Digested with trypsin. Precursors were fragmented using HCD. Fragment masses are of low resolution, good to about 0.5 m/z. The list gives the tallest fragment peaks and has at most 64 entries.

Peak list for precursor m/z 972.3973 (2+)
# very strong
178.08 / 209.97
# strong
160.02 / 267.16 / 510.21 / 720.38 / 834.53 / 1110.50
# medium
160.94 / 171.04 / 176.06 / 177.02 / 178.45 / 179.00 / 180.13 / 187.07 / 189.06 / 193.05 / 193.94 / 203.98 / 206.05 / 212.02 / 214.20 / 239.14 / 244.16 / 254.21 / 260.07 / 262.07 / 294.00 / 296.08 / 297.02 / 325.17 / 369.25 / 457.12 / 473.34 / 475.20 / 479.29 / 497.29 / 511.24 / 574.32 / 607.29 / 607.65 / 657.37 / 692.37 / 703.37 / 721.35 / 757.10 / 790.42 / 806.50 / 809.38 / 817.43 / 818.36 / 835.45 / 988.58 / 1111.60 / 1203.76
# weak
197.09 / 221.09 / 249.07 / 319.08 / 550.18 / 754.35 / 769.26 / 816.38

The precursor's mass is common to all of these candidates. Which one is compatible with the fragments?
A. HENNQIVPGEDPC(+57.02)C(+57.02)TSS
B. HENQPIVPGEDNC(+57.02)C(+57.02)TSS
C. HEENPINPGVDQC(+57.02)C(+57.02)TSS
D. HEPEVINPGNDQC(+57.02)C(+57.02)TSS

Answer: C
Compare the matched b and y ions: 4 for A, 4 for B, 9 for C and 3 for D.

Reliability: 0.99
Marked peaks:
176.06 y2-NH3
193.05 y2
239.14 a2
249.07 b2-H2O
267.16 b2
510.21 b4
511.24 b4 isotope
607.29 b5
692.37 a6
703.37 b6-NH3
720.38 b6
721.35 b6 isotope
806.50 a7
816.38 b7-H2O
817.43 b7-NH3
818.36 b7-NH3 isotope
834.53 b7
835.45 b7 isotope
988.58 b9
1110.50 y10
1111.60 y10 isotope